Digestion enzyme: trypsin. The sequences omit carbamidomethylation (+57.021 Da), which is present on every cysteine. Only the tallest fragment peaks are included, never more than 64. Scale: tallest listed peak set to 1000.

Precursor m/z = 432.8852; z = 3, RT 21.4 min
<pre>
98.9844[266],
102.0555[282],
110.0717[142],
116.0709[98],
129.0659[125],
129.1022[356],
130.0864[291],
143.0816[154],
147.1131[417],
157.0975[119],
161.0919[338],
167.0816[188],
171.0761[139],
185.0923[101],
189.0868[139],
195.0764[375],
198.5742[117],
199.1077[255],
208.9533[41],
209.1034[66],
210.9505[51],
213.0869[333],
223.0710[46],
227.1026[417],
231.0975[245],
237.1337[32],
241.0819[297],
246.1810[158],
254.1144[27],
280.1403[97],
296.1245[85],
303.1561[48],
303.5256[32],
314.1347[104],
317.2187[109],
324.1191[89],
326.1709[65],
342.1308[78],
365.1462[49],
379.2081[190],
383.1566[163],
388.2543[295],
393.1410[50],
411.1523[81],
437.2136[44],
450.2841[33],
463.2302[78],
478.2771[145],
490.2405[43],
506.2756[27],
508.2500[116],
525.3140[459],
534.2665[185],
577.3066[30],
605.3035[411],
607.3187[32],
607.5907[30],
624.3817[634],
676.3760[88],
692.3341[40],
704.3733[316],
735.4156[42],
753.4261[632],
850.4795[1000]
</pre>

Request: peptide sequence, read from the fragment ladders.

Neutral precursor mass: 1295.634 Da, from m/z 432.8852 at charge 3+.

The y ions, taken from the C-terminus, build up from water plus a proton (19.018):
y1 147.1131: +128.0953 = K
y2 246.1810: +99.0679 = V
y3 317.2187: +71.0377 = A
y4 388.2543: +71.0356 = A
y5 525.3140: +137.0597 = H
y6 624.3817: +99.0677 = V
y7 753.4261: +129.0444 = E
y8 850.4795: +97.0534 = P
The last y ion falls 446.16 short of MH+, which corresponds to a gap, not read here

Putting the steps together: [446.16]PEVHAAVK. This is not a full sequence.

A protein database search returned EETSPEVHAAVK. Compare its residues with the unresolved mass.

446.16 Da is EETS, whose residues add up to 446.165.
Peptide mass: 1295.636 Da (calculated).

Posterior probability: 99%
Assigned peaks: 850.4795 (y8) | 624.3817 (y6) | 753.4261 (y7) | 525.3140 (y5) | 147.1131 (y1) | 227.1026 (internal-PE) | 605.3035 (internal-PEVHAA) | 129.1022 (y1-H2O) | 161.0919 (internal-TS-CO) | 241.0819 (b2-H2O) | 388.2543 (y4) | 130.0864 (y1-NH3) | 102.0555 (a1) | 199.1077 (internal-PE-CO) | 231.0975 (a2) | 379.2081 (internal-VHAA) | 167.0816 (internal-SP-H2O) | 534.2665 (internal-PEVHA) | 246.1810 (y2) | 143.0816 (internal-AA) | 110.0717 (imm(H)) | 189.0868 (internal-TS) | 171.0761 (internal-TS-H2O) | 157.0975 (internal-SP-CO) | 317.2187 (y3) | 314.1347 (internal-SPE) | 185.0923 (internal-SP) | 280.1403 (internal-HAA) | 296.1245 (internal-SPE-H2O) | 342.1308 (b3-H2O) | 463.2302 (internal-PEVH) | 209.1034 (internal-HA) | 326.1709 (internal-PEV) | 437.2136 (internal-EVHA) | 735.4156 (y7-H2O) | 237.1337 (internal-VH)